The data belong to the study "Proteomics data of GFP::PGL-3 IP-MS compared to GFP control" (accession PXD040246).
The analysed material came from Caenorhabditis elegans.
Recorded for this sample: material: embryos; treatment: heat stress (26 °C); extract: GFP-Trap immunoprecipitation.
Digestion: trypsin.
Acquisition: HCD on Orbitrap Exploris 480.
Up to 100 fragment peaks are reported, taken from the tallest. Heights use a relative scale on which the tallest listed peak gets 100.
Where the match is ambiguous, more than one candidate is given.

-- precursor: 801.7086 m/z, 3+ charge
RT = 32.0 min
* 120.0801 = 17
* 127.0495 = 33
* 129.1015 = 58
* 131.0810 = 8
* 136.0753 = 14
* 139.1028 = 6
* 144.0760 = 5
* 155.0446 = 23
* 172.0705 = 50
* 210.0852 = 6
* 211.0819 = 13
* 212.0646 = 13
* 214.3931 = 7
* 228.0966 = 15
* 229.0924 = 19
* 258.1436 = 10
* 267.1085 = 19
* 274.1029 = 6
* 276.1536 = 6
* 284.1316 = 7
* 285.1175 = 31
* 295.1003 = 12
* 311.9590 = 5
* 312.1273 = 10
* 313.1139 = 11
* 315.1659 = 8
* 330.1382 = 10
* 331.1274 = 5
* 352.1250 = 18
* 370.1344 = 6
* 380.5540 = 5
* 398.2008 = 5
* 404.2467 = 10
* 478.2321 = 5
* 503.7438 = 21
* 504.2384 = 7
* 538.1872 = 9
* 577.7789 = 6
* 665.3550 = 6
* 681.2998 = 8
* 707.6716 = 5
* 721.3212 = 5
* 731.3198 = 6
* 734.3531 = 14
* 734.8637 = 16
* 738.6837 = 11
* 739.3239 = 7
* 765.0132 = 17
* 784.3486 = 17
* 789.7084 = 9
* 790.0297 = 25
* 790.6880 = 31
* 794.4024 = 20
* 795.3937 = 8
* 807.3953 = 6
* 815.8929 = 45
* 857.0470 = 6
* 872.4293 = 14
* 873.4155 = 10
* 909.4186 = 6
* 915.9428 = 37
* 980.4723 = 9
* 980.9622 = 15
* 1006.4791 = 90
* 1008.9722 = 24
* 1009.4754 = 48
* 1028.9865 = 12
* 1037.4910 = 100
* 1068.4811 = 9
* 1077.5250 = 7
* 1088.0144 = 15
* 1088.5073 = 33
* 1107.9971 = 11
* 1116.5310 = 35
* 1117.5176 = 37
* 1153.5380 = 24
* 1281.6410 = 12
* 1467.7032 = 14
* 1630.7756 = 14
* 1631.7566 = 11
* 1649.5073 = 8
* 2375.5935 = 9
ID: GNGTGGESIYGEKFPDENFKEK
How sure: near certain, 99%
Next best: none
Modifications: none
Elemental formula: C105H155N27O38
Calculated monoisotopic mass: 2402.1026 Da
Explained intensity: 65%
Backbone bonds with an ion: 17 of 21
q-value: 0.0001
Stretches of unproven order: G1-N2, G11-E12, N18-F19, E21-K22
Fragment matches: 276.1536: y2 | 404.2467: y3 | 665.3550: y5 | 794.4024: y6 | 909.4186: y7 | 1006.4791: y8 | 503.7438: y8(2+) | 1153.5380: y9 | 1281.6410: y10 | 1467.7032: y12 | 734.3531: y12(2+) | 1630.7756: y13 | 815.8929: y13(2+) | 872.4293: y14(2+) | 915.9428: y15(2+) | 980.4723: y16(2+) | 1008.9722: y17(2+) | 1037.4910: y18(2+) | 1088.0144: y19(2+) | 1116.5310: y20(2+) | 172.0705: b2 | 229.0924: b3 | 330.1382: b4 | 129.1015: y1-H2O | 258.1436: y2-H2O | 1028.9865: y18-NH3(2+) | 1107.9971: y20-NH3(2+) | 155.0446: b2-NH3 | 211.0819: b3-H2O | 212.0646: b3-NH3 | 312.1273: b4-H2O | 313.1139: b4-NH3 | 370.1344: b5-NH3 | 739.3239: b15-NH3(2+) | 144.0760: a2 | 274.1029: internal-GES | 315.1659: internal-GEK | 120.0801: immonium F | 136.0753: immonium Y | 1009.4754: y17(2+) iso1 | 1088.5073: y19(2+) iso1